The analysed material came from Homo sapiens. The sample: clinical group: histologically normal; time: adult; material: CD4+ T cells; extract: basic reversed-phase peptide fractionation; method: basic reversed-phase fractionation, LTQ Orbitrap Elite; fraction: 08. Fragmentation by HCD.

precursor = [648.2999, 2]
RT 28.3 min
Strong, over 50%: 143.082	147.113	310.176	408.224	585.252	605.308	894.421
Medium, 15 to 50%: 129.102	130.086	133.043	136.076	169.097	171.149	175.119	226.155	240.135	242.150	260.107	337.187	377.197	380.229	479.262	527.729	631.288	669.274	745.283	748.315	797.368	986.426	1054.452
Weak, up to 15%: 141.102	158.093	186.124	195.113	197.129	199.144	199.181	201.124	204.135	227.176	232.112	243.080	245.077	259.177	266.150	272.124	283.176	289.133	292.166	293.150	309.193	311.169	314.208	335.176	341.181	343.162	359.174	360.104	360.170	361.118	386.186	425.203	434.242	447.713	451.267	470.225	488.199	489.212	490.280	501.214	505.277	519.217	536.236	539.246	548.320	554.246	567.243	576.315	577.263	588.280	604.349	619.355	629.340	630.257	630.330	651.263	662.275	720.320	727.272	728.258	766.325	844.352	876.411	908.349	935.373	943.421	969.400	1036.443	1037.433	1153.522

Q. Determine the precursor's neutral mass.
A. The m/z less the proton mass (1.00728), all multiplied by 2, is 1294.585 Da.

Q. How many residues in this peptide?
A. Number of residues: 10.

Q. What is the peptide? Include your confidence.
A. [+43.0058]-VVC[+57.0215]PKDEDYK 99%

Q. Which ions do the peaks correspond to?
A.
129.10  y1-H2O
130.09  y1-NH3
133.04  imm. C(cam)
136.08  imm. Y
143.08  b1
147.11  y1
242.15  b2
292.17  y2-H2O
293.15  y2-NH3
310.18  y2
341.18  internal-PKD
360.10  internal-DED
386.19  internal-C[+57.0215]PK
425.20  y3
447.71  y7^2+
470.23  internal-PKDE
488.20  internal-KDED
501.21  internal-C[+57.0215]PKD
519.22  y8-NH3^2+
527.73  y8^2+
536.24  y4-H2O
554.25  y4
577.26  y9^2+
585.25  internal-PKDED
651.26  y5-H2O
669.27  y5
748.32  internal-PKDEDY
797.37  y6
876.41  y7-H2O
894.42  y7
969.40  b8-NH3
986.43  b8
1036.44  y8-H2O
1037.43  y8-NH3
1054.45  y8
1153.52  y9

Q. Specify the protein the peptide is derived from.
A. Heterogeneous nuclear ribonucleoprotein U (HNRNPU, Q00839), residues 605 to 614.